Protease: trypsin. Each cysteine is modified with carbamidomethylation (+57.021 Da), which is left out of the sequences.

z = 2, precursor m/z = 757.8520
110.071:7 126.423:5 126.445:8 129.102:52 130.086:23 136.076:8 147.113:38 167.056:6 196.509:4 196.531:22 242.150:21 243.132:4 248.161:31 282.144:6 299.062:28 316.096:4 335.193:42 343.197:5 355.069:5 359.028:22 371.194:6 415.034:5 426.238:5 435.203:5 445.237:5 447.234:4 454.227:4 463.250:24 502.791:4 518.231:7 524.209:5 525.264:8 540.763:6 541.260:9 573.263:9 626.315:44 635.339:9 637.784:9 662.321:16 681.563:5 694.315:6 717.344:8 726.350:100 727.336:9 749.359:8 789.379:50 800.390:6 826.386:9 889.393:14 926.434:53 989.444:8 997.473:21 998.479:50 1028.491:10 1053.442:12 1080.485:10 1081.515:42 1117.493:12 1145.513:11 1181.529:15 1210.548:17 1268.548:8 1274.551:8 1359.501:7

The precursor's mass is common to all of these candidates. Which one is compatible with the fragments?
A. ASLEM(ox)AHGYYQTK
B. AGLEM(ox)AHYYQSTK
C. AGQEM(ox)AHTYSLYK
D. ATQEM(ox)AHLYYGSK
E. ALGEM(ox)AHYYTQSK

AGLEM(ox)AHYYQSTK, choice B.

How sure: 0.99
Annotated peaks: 110.07 is immonium H, 129.10 is y1-H2O, 130.09 is y1-NH3, 136.08 is immonium Y, 147.11 is y1, 242.15 is b3, 248.16 is y2, 335.19 is y3, 343.20 is a4, 371.19 is b4, 445.24 is y4-H2O, 454.23 is b5-CH4SO, 463.25 is y4, 518.23 is b5, 525.26 is b6-CH4SO, 626.32 is y5, 789.38 is y6, 889.39 is b8, 926.43 is y7, 997.47 is y8